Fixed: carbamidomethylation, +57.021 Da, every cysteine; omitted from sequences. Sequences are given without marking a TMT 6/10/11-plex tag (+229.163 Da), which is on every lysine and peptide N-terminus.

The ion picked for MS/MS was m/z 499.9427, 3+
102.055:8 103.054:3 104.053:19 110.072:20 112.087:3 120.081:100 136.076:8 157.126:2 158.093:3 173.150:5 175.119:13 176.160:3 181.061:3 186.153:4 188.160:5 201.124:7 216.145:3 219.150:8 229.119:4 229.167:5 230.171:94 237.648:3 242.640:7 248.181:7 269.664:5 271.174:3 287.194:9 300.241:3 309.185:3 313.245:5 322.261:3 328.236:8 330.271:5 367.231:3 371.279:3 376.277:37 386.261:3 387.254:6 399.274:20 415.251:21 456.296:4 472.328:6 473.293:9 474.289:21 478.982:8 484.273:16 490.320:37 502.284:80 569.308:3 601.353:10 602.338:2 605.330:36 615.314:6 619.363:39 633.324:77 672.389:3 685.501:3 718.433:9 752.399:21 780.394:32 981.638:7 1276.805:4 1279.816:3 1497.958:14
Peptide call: GQSMFVENK 99%
Modified residues: only the fixed ones
Formula: C60[13C]8H110N14[15N]2O19S
Mass error: -0.0 ppm
Matched intensity: 76%
Cleavages seen: 8 of 8
Observed mass: 1496.806 Da
Order not shown by the fragments: none
Fragment ions: 102.055 = immonium E | 104.053 = immonium M | 120.081 = immonium F | 201.124 = internal-VE-CO | 229.119 = internal-VE | 230.171 = whole tag | 287.194 = b1 | 376.277 = y1 | 387.254 = a2 | 415.251 = b2 | 473.293 = y2-NH3 | 474.289 = a3 | 484.273 = b3-H2O | 490.320 = y2 | 502.284 = b3 | 601.353 = y3-H2O | 602.338 = y3-NH3 | 605.330 = a4 | 615.314 = b4-H2O | 619.363 = y3 | 633.324 = b4 | 718.433 = y4 | 752.399 = a5 | 780.394 = b5

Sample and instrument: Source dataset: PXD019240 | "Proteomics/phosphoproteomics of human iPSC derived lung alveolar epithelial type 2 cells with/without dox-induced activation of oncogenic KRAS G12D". The sample was taken from Homo sapiens. Experimental condition: strain: iPSC line with NKX2-1 GFP and SFTPC tdTomato reporters; material: iPSC-derived alveolar epithelial type 2 cells; genotype: doxycycline-inducible KRAS G12D in AAVS1; extract: whole proteome; tmt mix: doxycycline vs vehicle. Proteins were digested with trypsin. Run on Q Exactive HF-X. Processing: isotope clusters collapsed and converted to charge 1; other peaks left as measured.